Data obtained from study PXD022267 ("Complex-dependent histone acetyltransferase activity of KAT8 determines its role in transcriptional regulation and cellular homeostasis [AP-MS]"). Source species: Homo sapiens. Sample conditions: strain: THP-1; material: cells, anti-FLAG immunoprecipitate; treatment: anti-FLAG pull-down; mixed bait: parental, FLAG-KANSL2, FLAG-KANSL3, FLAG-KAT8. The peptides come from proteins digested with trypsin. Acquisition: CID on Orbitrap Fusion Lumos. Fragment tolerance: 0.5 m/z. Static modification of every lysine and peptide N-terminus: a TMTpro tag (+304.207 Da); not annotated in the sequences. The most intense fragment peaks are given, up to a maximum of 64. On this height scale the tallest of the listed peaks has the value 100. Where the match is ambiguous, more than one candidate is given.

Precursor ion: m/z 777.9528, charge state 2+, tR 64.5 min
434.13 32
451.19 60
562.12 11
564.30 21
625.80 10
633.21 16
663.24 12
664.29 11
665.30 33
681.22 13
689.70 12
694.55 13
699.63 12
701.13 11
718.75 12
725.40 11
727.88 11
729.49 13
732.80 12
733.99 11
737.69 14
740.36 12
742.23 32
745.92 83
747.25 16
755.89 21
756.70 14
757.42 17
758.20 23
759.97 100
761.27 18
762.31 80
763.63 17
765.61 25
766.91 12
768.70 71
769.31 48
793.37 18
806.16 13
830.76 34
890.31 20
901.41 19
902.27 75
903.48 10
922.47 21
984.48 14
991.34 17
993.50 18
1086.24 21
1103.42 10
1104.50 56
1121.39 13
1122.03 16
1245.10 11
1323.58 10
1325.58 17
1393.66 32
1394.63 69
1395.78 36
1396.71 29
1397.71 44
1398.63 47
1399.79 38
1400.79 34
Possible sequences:
* EQAEQTLK, 0.99
Modifications: only the fixed ones; Calculated mass: 1553.8910 Da; Precursor error: +0.0 ppm; Explained intensity: 28%; From protein: Dachshund homolog 1 (DACH1, Q9UI36); Protein positions: 704-711; Organism: Homo sapiens; Precursor neutral mass: 1553.891 Da; Order not fixed by the main ion series: none
Labelled peaks: 434.13 is b1 | 451.19 is y1 | 562.12 is b2 | 564.30 is y2 | 633.21 is b3 | 665.30 is y3 | 762.31 is b4 | 768.70 is precursor-H2O++ | 793.37 is y4 | 890.31 is b5 | 922.47 is y5 | 991.34 is b6 | 993.50 is y6 | 1104.50 is b7